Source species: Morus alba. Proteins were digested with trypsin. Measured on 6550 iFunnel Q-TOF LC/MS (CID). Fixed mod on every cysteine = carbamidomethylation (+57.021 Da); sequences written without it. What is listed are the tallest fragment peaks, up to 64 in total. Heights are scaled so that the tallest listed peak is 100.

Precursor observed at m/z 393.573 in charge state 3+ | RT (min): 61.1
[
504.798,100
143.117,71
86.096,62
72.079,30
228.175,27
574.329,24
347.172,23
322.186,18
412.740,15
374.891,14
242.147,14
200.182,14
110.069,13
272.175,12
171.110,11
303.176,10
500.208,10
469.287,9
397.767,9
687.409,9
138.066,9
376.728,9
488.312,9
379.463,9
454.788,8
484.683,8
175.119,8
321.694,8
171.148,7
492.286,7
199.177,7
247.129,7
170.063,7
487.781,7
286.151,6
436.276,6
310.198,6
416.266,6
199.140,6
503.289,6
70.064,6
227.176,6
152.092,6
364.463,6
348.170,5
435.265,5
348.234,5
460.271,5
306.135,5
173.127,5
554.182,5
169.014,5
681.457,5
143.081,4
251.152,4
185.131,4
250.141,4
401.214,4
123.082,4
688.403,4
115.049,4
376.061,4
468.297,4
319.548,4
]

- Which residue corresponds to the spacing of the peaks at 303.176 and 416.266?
  For a gap of 113.090, the match is leucine or isoleucine (L/I), with residue mass 113.084.

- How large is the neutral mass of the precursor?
  The neutral mass is 1177.697 Da, from (m/z − 1.00728) × 3.

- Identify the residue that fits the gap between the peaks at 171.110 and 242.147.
  They sit 71.037 apart, and that matches alanine (A) (residue mass 71.037).

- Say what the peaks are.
  86.10 is L/I immonium; 110.07 is H immonium; 143.12 is a2+; 152.09 is y3++; 171.11 is b2+; 175.12 is y1+; 242.15 is b3+; 286.15 is y3-NH3+; 303.18 is y3+; 322.19 is int ALH; 412.74 is y8++; 416.27 is y4+; 460.27 is y9-H2O++; 469.29 is y9++; 492.29 is b5+; 503.29 is y5+; 504.80 is y10++; 574.33 is y6+; 687.41 is y7+

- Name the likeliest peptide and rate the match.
  GIALHLASLGAR
Estimated confidence: 0.99

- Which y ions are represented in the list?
  y1, y3, y4, y5, y6, y7, y8, y9 and y10.

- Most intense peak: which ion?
  The annotation at m/z 504.798 is y10++, which stands for the last 10 residues (ALHLASLGAR), charge 2+.

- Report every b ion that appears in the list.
  b2, b3 and b5.